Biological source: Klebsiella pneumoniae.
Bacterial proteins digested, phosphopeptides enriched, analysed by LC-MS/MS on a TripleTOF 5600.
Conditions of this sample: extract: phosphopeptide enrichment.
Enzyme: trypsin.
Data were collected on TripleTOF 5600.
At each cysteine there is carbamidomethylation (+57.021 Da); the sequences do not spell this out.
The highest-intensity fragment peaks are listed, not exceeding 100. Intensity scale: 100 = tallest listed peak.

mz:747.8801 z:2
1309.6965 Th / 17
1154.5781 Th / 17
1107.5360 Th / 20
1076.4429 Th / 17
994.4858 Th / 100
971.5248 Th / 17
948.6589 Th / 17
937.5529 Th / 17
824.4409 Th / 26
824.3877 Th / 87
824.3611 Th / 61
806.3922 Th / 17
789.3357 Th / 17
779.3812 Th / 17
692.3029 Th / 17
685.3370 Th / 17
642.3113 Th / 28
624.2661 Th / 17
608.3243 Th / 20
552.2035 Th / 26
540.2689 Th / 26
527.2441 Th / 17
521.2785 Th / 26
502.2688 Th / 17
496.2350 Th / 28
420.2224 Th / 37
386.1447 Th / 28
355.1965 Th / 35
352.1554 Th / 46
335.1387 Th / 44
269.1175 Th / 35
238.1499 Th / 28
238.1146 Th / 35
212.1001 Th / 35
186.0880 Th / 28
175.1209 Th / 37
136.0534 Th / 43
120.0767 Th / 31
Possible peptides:
* ANTTIGLPGTFSCR (confidence 90%)
Modified residues: only the fixed ones
Theoretical neutral mass: 1493.7297 Da
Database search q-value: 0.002
Neutral mass: 1493.746 Da
Stretches of unproven order: A1-N2, T3-I5, G6-L7, P8-C13
Labelled peaks: {"y1": 175.1209, "b2": 186.0880, "b6-18": 540.2689, "y7": 824.3611, "y9": 994.4858}